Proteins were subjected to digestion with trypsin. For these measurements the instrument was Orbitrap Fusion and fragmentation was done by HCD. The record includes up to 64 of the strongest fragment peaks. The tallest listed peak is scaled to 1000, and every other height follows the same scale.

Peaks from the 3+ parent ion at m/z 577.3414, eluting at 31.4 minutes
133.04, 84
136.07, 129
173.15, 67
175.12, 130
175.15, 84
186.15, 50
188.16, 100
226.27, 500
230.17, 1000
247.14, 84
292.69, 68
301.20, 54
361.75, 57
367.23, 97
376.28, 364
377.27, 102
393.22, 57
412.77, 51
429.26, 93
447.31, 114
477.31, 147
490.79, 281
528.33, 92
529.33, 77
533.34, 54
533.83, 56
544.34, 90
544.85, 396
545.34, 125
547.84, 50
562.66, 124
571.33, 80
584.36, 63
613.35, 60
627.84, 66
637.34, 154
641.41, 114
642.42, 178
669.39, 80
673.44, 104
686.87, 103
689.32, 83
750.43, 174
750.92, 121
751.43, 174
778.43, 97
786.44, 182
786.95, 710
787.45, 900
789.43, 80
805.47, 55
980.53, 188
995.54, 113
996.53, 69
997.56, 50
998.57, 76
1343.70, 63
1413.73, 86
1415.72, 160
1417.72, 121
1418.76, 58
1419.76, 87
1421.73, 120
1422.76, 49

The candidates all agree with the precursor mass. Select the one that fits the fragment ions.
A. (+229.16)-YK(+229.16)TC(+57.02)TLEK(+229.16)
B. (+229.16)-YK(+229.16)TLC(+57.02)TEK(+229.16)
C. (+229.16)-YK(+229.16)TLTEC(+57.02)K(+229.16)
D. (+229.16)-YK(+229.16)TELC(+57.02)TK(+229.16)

Option D. Looking at matched b and y ions, we get 4 for A, 4 for B, 4 for C and 6 for D.

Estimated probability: 95%
Peak labels: 230.17: tag ion; 376.28: y1; 490.79: b4++; 980.53: y6; 750.43: y4; 637.34: y3; 136.07: immonium Y; 133.04: immonium C(cam); 571.33: precursor-H2O+++; 669.39: y7++